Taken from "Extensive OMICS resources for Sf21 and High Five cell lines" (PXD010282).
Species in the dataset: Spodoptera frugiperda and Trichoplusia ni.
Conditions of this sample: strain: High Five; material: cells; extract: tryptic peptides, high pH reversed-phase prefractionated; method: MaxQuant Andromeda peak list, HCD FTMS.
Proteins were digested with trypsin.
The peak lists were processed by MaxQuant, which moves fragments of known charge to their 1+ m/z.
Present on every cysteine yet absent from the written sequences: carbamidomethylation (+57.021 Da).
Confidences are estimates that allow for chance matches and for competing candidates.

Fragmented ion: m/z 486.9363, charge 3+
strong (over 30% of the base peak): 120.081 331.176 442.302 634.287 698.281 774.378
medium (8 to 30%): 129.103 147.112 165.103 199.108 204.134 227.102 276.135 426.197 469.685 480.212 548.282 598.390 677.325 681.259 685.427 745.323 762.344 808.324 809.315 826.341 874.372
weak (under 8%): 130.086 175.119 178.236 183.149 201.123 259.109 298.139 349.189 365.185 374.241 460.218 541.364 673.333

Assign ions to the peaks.
129.103  y1-H2O
130.086  y1-NH3
147.112  y1
298.139  int(PEA)
331.176  y2-H2O
349.189  y2
426.197  int(PEAQ)
442.302  b4
460.218  y3-NH3
541.364  b5
548.282  y4
598.390  b6
677.325  y5
685.427  b7
774.378  y6

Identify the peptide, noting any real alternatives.
KVTIVGSPEAQW(ox)K (90%)

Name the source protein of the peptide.
Insulin-like growth factor 2 mRNA-binding protein 1 isoform X1 (LOC118270986, A0A9R0E6X9, Spodoptera frugiperda), residues 433 to 445; the same sequence is also encoded elsewhere (other genes: 1).